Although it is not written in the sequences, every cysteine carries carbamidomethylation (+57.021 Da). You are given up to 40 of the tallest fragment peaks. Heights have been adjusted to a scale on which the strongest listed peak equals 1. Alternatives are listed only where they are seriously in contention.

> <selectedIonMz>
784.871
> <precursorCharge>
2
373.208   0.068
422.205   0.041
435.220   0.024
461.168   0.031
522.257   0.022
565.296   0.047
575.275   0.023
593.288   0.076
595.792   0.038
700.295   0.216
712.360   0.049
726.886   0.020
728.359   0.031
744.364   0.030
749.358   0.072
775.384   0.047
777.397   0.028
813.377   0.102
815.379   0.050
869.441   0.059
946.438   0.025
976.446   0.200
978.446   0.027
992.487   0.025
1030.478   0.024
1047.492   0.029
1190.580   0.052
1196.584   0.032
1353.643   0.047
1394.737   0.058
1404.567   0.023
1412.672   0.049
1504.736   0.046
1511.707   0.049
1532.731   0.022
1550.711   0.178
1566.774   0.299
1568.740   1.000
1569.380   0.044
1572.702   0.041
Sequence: ASGYK(hib)YLDYM(ox)QK (prob. 90%)
Mods: hydroxyisobutyrylation on K5 and oxidation on M10 | Share of listed intensity explained: 60% | Species: Mus musculus | Observed mass: 1567.727 Da
Peak labels: 422.205: y3, 700.295: y5, 813.377: y6, 976.446: y7, 1190.580: y8, 595.792: y8++, 1353.643: y9, 749.358: y11++, 593.288: b5, 869.441: b7, 435.220: b7++, 575.275: b5-H2O, 565.296: a5, 1568.740: p, 522.257: int SGYK(hib)

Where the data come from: The analysed material came from Mus musculus. Experimental condition: material: kidney. The sample was digested using trypsin. Acquisition instrument: timsTOF Pro. Note that fragments of known charge are reported as if singly charged.